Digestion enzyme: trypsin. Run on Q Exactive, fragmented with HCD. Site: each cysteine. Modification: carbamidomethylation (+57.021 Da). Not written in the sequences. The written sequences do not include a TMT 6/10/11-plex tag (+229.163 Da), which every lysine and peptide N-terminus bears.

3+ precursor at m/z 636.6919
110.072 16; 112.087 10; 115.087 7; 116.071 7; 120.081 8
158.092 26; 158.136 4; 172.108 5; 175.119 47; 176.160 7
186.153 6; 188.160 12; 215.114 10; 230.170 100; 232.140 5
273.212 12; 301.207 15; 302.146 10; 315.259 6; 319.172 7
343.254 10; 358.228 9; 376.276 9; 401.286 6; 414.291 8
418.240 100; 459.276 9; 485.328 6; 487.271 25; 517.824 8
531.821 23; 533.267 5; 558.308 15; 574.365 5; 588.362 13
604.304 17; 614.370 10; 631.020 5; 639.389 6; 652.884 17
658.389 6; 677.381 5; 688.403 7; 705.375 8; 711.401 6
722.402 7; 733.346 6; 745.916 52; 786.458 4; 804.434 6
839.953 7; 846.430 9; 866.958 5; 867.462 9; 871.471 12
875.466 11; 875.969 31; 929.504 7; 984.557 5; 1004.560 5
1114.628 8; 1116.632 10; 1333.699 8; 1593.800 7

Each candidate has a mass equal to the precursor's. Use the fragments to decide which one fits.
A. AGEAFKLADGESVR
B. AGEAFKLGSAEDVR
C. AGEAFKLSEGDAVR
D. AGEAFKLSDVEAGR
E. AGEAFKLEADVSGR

Option E, AGEAFKLEADVSGR. The b and y ions that match come to 13 for A, 13 for B, 13 for C, 14 for D and 20 for E.

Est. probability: 0.99
Peak assignments:
112.09 → imm(R-NH3)
120.08 → imm(F)
158.09 → y1-NH3
175.12 → y1
215.11 → y2-NH3
230.17 → cleaved tag
232.14 → y2
273.21 → a1
301.21 → b1
302.15 → y3-NH3
319.17 → y3
358.23 → b2
418.24 → y4
459.28 → a3
487.27 → b3
531.82 → b6²⁺
533.27 → y5
558.31 → b4
588.36 → b7²⁺
604.30 → y6
631.02 → p-NH3³⁺
652.88 → b8²⁺
677.38 → a5
688.40 → b9²⁺
705.38 → b5
711.40 → y11²⁺
733.35 → y7
745.92 → b10²⁺
804.43 → y13²⁺
846.43 → y8